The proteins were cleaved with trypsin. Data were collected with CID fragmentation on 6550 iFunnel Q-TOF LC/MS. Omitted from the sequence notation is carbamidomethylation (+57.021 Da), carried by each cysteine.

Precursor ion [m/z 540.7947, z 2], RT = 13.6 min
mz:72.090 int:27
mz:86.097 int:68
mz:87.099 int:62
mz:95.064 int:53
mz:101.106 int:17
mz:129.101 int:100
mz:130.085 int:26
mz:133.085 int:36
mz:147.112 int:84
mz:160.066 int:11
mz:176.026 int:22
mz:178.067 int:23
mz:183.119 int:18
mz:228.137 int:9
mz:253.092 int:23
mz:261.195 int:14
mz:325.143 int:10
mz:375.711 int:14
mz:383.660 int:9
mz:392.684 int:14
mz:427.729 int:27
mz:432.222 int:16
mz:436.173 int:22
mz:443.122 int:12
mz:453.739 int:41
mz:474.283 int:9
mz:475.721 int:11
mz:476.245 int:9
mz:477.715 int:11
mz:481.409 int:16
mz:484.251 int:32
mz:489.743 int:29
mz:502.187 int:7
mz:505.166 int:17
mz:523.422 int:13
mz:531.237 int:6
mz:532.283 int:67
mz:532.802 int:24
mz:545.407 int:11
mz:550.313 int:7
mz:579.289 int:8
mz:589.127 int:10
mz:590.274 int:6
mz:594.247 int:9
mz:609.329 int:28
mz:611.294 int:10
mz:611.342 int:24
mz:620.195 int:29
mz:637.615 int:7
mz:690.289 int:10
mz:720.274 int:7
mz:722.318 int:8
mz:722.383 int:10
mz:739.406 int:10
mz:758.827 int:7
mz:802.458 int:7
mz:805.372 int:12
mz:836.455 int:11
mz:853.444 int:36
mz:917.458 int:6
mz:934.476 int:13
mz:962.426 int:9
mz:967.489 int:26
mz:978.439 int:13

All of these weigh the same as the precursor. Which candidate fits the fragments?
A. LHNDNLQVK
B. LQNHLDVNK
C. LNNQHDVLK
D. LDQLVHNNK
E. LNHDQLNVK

The peptide is LNNQHDVLK (C). Ion matches (b and y): 4 for A, 4 for B, 10 for C, 4 for D and 6 for E.

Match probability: 0.99
Peak identities:
ion	m/z
Imm-L/I	86.10
Imm-K	101.11
y1-H2O	129.10
y1-NH3	130.09
y1	147.11
b2	228.14
b3-NH3	325.14
y4	474.28
y8(2+)	484.25
parent-NH3(2+)	532.28
b5-NH3	590.27
y5	611.34
b6	722.32
y6-NH3	722.38
y6	739.41
y7	853.44
b8-NH3	917.46
b8	934.48
y8	967.49